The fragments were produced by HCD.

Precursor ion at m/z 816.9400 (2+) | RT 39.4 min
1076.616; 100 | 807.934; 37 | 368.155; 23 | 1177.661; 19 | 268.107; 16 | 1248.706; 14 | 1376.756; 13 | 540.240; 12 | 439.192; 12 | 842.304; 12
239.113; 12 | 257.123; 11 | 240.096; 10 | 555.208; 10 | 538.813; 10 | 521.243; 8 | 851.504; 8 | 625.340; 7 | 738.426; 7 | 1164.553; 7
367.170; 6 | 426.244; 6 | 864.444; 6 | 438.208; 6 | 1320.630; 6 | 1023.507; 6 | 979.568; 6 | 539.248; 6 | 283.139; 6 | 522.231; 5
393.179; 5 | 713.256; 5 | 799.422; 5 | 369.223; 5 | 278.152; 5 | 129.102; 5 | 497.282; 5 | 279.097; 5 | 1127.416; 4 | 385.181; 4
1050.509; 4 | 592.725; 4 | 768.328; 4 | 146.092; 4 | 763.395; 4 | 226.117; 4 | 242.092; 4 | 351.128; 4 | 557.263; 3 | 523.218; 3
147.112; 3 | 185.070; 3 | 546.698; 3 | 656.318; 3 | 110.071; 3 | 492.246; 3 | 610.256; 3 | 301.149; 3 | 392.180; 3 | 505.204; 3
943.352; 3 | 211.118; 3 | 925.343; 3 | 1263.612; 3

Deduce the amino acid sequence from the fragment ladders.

Precursor m/z 816.9400, charge 2+, neutral mass 1631.865 Da.

Starting from water plus a proton (19.018), the y series reads from the C-terminus:
y(n) 369.223: +350.205 = residues left unassigned
y(n) 426.244: +57.021 = G
y(n) 497.282: +71.038 = A
y(n) 625.340: +128.058 = Q
y(n) 738.426: +113.086 = L/I
y(n) 851.504: +113.078 = L/I
y(n) 979.568: +128.064 = tentatively Q, or A + G, order unknown
y(n) 1076.616: +97.048 = P
y(n) 1177.661: +101.045 = T
y(n) 1248.706: +71.045 = A
y(n) 1376.756: +128.050 = Q
Delta mass, final y ion to intact peptide (MH+): 256.12 = maybe Q + Q

Reading from the N-terminal end, the b series starts at a proton (1.007):
b2 257.123: +256.116 = maybe Q + Q
b3 385.181: +128.058 = Q
b5 557.263: +172.082 = tentatively A + T, order unknown

Together the steps give [256.116 Da]QATP[128.064 Da]LLQAG[350.205 Da], with each open stretch written as its mass. L stands for leucine or isoleucine, which have the same mass.

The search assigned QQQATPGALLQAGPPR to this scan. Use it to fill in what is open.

The gap of 256.116 is QQ, calculated 256.117.
The gap of 128.064 is GA, calculated 128.059.
The gap of 350.205 is PPR, calculated 350.207.
Total: 1631.874 Da calculated, 1631.865 Da from the precursor.

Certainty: 99%
Explained peaks:
369.223	y3 +PPR
426.244	y4 +G
497.282	y5 +A
625.340	y6 +Q
738.426	y7 +L
851.504	y8 +L
979.568	y10 +GA
1076.616	y11 +P
538.813	y11 2+
1177.661	y12 +T
1248.706	y13 +A
1376.756	y14 +Q
257.123	b2 +QQ
385.181	b3 +Q
557.263	b5 +AT
239.113	b2-H2O
240.096	b2-NH3
367.170	b3-H2O
368.155	b3-NH3
438.208	b4-H2O
439.192	b4-NH3
539.248	b5-H2O
540.240	b5-NH3
807.934	prec-H2O 2+
226.117	int(PGA)
283.139	int(QAT-H2O)
301.149	int(QAT)